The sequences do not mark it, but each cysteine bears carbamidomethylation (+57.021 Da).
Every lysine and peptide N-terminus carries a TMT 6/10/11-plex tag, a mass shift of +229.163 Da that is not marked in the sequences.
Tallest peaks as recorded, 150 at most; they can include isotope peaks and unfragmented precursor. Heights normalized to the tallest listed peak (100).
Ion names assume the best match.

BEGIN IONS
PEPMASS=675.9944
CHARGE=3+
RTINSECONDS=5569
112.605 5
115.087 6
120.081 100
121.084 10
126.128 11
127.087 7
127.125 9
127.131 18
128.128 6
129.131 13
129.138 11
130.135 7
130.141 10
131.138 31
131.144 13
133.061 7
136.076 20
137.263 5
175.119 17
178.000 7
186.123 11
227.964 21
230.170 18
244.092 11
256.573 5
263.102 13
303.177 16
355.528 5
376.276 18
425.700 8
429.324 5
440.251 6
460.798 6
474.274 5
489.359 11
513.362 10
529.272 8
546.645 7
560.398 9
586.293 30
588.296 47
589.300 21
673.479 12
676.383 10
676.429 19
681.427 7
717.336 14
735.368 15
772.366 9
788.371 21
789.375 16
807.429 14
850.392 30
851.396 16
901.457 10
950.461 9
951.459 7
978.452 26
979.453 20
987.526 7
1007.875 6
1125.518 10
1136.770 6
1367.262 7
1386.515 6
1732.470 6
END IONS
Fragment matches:
120.081	immonium F
121.084	immonium F isotope
126.128	reporter ion
127.125	reporter ion
127.131	reporter ion
128.128	reporter ion
129.131	reporter ion
129.138	reporter ion
130.135	reporter ion
130.141	reporter ion
131.138	reporter ion
131.144	reporter ion
175.119	y1
230.170	intact tag
244.092	internal DQ
263.102	internal DF
303.177	y2
529.272	y4
586.293	y5
588.296	b3
589.300	b3 isotope
717.336	y6
735.368	b4
788.371	y7
789.375	y7 isotope
850.392	b5
851.396	b5 isotope
901.457	y8
950.461	a6
951.459	a6 isotope
978.452	b6
979.453	b6 isotope
1125.518	b7
Match: GWDFDQFLAMGPEQR
Reliability: 99%
Mods: only the fixed ones | Formula: C89[13C]4H133N22[15N]O26S | Calculated mass: 2024.9617 Da | Intensity explained: 68% | Bond coverage: 11 of 14 | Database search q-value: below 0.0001 | From protein: Short stop, isoform H (shot, A1Z9J3) | Residues: 974-988 | Order taken from the database: G1-D3, P12-E13

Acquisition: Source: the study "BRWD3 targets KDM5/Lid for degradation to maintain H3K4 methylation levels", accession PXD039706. The sample analysed here came from Drosophila melanogaster. Sample details: material: embryos; time: 18-24 h after egg laying; extract: anti-HA immunoprecipitation; mixed conditions: BRWD3-HA IP and Oregon-R control IP, 3 replicates each. Cleaved with trypsin. Recorded with HCD fragmentation (instrument: Orbitrap Fusion).